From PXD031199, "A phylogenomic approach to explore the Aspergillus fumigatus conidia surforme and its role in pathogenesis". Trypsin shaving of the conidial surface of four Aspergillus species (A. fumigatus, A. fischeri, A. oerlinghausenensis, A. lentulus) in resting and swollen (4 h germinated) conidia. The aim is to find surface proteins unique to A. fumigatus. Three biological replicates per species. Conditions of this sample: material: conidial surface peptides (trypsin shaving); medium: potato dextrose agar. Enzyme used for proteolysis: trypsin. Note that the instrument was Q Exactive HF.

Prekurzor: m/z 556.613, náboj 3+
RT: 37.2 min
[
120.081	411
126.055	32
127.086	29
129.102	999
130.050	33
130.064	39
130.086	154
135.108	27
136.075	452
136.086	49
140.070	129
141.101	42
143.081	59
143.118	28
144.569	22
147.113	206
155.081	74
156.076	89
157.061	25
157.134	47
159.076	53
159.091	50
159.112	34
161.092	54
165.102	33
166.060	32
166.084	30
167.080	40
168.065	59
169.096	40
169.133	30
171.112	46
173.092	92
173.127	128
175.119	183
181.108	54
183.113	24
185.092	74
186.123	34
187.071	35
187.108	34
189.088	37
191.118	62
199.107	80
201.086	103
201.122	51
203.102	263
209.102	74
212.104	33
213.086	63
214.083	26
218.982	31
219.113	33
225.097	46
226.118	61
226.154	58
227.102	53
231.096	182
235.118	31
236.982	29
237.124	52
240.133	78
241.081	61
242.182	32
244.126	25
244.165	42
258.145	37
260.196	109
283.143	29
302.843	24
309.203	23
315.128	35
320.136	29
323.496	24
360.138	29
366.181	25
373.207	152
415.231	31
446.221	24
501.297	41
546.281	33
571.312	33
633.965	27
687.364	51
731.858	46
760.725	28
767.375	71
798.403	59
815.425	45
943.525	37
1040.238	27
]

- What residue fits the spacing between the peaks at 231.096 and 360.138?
  The match is glutamate (E): gap 129.042, residue mass 129.043.

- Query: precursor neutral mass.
  1666.817 Da = 3 × (m/z − 1.00728).

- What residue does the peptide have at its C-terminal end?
  Lysine (K)

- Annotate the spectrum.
  120.081,imm. F
129.102,y1-H2O
130.086,y1-NH3
147.113,y1
187.108,y3++
203.102,a2
213.086,b2-H2O
231.096,b2
258.145,y2-H2O
315.128,internal QGE
360.138,b3
366.181,internal AFF
373.207,y3
501.297,y4
687.364,y6
798.403,y7-NH3
815.425,y7
943.525,y8

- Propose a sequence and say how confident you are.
  1. TEEAFFKQGEKPEK	confident

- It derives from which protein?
  60S ribosomal protein L6-B (Aud_008450, A0A8H3SEA3, Aspergillus udagawae), residues 138 to 151; number of other genes with the same peptide: 3.

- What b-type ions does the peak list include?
  b2 and b3.